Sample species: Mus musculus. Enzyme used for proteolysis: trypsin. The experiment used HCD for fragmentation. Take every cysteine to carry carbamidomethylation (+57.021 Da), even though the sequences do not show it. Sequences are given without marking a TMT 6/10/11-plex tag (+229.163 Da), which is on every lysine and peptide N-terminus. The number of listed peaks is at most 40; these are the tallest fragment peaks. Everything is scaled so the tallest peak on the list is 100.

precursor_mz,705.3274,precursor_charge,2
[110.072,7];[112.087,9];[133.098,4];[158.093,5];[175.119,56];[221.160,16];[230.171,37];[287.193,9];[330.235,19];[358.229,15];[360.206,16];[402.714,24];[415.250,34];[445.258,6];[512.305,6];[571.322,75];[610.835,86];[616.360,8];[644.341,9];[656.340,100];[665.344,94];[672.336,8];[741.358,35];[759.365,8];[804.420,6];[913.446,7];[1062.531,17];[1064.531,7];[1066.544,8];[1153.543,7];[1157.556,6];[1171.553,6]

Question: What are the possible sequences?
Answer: GAGPCS[Phospho]PGLER
Probability: 99%
Close rivals: none in contention

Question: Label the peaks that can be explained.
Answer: {"parent-98^2": 656.340, "y5": 571.322, "y1": 175.119, "intact tag": 230.171, "b6-98": 741.358, "b3": 415.250, "a2": 330.235, "b2": 358.229, "imm R-17": 112.087, "b1": 287.193, "a5": 644.341, "b5": 672.336, "b4": 512.305, "y1-17": 158.093}

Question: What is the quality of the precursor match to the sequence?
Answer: Taking 705.3259 as the calculated m/z, the error equals +2.1 ppm.

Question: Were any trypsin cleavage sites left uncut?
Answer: No site was missed.